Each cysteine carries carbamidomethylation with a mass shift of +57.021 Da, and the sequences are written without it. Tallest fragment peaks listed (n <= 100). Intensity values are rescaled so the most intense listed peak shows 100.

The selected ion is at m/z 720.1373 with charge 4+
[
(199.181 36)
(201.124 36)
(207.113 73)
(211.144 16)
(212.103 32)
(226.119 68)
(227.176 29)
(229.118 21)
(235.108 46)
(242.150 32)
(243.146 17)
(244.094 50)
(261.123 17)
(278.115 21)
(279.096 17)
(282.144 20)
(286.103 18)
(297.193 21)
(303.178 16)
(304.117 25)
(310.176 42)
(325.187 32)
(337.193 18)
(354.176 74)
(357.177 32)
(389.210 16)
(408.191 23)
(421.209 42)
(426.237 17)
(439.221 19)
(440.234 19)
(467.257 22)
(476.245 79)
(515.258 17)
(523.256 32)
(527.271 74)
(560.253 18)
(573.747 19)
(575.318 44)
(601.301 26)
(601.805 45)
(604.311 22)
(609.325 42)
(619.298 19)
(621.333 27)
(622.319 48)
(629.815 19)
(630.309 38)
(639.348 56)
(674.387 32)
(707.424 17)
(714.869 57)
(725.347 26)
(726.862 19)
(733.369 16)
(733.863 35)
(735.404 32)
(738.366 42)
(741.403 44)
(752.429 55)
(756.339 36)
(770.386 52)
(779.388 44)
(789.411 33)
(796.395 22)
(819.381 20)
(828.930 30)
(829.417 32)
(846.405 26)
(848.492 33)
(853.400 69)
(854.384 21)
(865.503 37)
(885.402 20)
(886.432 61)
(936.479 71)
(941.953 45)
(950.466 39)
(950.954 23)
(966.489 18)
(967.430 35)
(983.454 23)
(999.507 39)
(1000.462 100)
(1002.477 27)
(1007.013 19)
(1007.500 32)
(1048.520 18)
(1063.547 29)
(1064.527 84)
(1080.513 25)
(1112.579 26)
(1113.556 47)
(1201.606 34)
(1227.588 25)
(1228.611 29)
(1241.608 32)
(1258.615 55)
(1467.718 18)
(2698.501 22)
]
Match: SAGPINVILLQDVEGIGHQFDVVSVDR
Certainty: very high
Next best: none in contention
Formula: C127H205N35O41 | Theoretical neutral mass: 2876.5032 Da | Precursor error: +5.9 ppm | Matched intensity: 40% | Bonds covered: 18 of 26 | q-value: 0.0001 | Order taken from the database: S1-I5, N6-V7, G15-I16, V25-R27
Fragment matches:
226.119	int. AGP
325.187	int. PIN
357.177	int. LQD
389.210	y3
426.237	b5
476.245	y4
523.256	b6-NH3
575.318	y5
601.301	y10²⁺
621.333	b7-H2O
622.319	b7-NH3
629.815	y11²⁺
639.348	b7
674.387	y6
714.869	y13²⁺
735.404	b8-NH3
752.429	b8
770.386	y14-H2O²⁺
779.388	y14²⁺
789.411	y7
828.930	y15²⁺
848.492	b9-NH3
865.503	b9
886.432	y16²⁺
936.479	y8
941.953	y17-NH3²⁺
950.466	y17²⁺
1007.013	y18²⁺
1063.547	y19²⁺
1064.527	y9
1201.606	y10
1241.608	y11-NH3
1258.615	y11

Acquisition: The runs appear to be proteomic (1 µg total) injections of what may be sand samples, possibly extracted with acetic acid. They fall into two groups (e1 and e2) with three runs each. Proteolysis: trypsin. Dissociation method: HCD.